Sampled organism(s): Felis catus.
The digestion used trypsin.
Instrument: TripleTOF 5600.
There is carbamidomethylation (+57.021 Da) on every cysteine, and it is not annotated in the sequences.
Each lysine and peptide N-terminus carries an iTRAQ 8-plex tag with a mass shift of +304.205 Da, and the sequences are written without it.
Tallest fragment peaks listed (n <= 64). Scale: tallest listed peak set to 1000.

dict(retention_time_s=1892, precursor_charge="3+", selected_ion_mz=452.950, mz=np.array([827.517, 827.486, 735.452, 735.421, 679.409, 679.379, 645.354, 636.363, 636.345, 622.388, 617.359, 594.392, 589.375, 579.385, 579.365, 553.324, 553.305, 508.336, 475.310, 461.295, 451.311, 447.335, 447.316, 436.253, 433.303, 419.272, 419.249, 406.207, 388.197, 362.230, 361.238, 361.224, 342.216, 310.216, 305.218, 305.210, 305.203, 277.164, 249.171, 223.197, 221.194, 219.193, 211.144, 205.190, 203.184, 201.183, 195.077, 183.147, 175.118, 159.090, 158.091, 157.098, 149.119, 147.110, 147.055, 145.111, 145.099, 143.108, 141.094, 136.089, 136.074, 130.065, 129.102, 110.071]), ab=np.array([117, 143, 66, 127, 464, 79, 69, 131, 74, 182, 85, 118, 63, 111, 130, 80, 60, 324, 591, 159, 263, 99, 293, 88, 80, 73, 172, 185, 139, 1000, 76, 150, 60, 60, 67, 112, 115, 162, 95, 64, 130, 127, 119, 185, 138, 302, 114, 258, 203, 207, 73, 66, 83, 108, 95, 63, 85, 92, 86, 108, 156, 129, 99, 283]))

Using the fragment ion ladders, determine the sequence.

Precursor m/z = 452.950, charge = 3+, neutral mass = 1355.828 Da.

In the y series, reading runs from the C-terminus and begins at water plus a proton (19.018):
y1 451.311: +432.293 = K(+304.21)
y2 508.336: +57.025 = G
y3 579.385: +71.049 = A
Step from the final y ion to the whole peptide (MH+): 777.45 = an unread stretch

b ions: N-terminus first, starting mass one proton (1.007):
b1 362.230: +361.223 = G with the terminal +304.21
b2 475.310: +113.080 = L/I
b3 622.388: +147.078 = F
b4 679.409: +57.021 = G

b 679.409 plus y 579.385 differs from the neutral mass plus two protons by 99.05 = V

Record: peptide GLFGVAGK, matched; mass 1355.839 Da, calculated. The steps do not tell L from I, so the letters chosen there are not shown by the ladders.

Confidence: firm
Fragment ions: tag ion (305.210) | b1 (362.230) | y1-18 (433.303) | a2 (447.316) | y1 (451.311) | b2 (475.310) | y2 (508.336) | y3 (579.385) | a3 (594.392) | b3 (622.388) | b4 (679.409) | y5 (735.452)